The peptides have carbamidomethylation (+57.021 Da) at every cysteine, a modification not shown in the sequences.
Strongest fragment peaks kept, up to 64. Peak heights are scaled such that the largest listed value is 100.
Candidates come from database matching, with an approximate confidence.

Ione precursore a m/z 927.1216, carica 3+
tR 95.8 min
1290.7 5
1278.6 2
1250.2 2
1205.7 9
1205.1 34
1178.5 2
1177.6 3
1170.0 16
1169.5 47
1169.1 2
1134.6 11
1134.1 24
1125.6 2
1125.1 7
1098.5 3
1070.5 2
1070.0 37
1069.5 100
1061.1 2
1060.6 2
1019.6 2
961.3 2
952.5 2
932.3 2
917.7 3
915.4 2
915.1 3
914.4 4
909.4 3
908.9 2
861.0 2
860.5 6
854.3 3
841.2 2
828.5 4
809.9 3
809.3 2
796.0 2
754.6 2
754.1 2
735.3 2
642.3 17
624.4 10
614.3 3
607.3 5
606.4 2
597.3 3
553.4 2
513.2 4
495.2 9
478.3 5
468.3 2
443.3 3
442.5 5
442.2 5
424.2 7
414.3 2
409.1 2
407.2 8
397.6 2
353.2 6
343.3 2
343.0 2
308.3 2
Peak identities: 932.3 = y8; 1177.6 = y11; 828.5 = y16²⁺; 1069.5 = y21²⁺; 1134.1 = y22²⁺; 1169.5 = y23²⁺; 1205.1 = y24²⁺; 442.2 = b5; 513.2 = b6; 642.3 = b7; 353.2 = b4-H2O; 424.2 = b5-H2O; 495.2 = b6-H2O; 624.4 = b7-H2O; 1178.5 = y11 M+1
Sequence: SLGLAAEPNVGDNGVHASASPFEALAER
Confidence: 90%
Calculated mass: 2778.3573 Da
Mass error: -5.1 ppm
Matched intensity: 57%
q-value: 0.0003
Source protein: Nucleoside-diphosphate kinase (AB1Y20_013853, A0AB34IGK2)
Measured neutral mass: 2778.343 Da
Residues the ladder does not order: S1-L4, P8-D12, N13-A17, S18-S20, P21-R28

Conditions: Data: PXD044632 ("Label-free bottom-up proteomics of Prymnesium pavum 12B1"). The sample was obtained from Prymnesium parvum. Sample details: strain: 12B1; material: lyophilized cell pellet; extract: tryptic peptides (urea/SDS lysate). The enzyme used for digestion was trypsin. The mass spectrometer used was Orbitrap Fusion, with CID as the fragmentation method. Fragment m/z values are accurate only to about 0.5.